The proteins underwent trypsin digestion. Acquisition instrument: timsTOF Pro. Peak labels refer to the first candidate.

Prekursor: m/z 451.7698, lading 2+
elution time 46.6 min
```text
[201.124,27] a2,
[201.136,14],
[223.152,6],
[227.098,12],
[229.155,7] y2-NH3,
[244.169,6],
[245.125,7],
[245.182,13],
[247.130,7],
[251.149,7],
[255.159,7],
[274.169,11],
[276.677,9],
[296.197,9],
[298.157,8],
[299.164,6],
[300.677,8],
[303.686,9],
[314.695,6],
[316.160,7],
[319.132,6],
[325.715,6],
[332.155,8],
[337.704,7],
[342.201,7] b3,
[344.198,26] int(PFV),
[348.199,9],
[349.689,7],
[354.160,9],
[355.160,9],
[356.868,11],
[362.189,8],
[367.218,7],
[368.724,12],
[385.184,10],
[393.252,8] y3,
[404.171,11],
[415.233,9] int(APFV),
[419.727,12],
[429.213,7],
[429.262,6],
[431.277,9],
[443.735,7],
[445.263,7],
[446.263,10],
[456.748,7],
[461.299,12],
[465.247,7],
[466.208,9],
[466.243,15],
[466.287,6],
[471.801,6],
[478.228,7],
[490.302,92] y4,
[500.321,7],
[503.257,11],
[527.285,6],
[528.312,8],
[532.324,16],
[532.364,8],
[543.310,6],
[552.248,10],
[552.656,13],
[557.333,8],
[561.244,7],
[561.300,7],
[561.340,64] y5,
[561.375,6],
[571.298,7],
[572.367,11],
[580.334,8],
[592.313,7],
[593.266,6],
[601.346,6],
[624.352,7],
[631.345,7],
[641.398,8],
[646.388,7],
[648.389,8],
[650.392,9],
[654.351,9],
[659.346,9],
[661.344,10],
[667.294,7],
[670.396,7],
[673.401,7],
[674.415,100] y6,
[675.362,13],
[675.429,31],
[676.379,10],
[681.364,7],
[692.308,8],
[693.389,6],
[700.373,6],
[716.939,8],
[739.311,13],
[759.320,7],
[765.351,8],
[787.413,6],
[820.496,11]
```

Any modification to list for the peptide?
No, there is none to report.

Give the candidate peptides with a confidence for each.
DLIAPFVK (good)

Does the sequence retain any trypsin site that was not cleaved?
Zero missed sites.

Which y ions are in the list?
y3, y4, y5 and y6.

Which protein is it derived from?
alpha-L-fucosidase (FSA04_20805, A0A5C6KT56), residues 136 to 143 (other genes whose proteins hold it: 6).